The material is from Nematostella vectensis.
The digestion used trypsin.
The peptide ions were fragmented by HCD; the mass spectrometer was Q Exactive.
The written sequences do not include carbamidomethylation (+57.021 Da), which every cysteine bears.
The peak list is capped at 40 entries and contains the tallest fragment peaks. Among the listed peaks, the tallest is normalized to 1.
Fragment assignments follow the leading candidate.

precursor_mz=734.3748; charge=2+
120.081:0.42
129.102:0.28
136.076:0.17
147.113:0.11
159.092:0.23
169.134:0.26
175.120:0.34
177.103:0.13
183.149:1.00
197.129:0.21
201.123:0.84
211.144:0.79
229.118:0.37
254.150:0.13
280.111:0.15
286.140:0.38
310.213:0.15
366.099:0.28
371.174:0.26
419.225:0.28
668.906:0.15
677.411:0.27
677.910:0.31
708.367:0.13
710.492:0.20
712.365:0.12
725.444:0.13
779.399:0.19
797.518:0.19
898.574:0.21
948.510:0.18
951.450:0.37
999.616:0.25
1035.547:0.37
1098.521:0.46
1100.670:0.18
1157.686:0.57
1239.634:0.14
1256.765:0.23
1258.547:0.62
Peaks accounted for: 201.12 [a2]; 120.08 [immonium F]; 286.14 [b3]; 229.12 [b2]; 1035.55 [y10]; 129.10 [y1-H2O]; 419.23 [y4]; 948.51 [y9]; 136.08 [immonium Y]; 1239.63 [y12]; 147.11 [y1]
Peptide call: DIGFSGPYLVASNK (prob. 0.90)
Theoretical neutral mass: 1466.7405 Da
Mass error: -3.7 ppm
Backbone bonds with an ion: 6 of 13
Taxon: Nematostella vectensis
Measured neutral mass: 1466.735 Da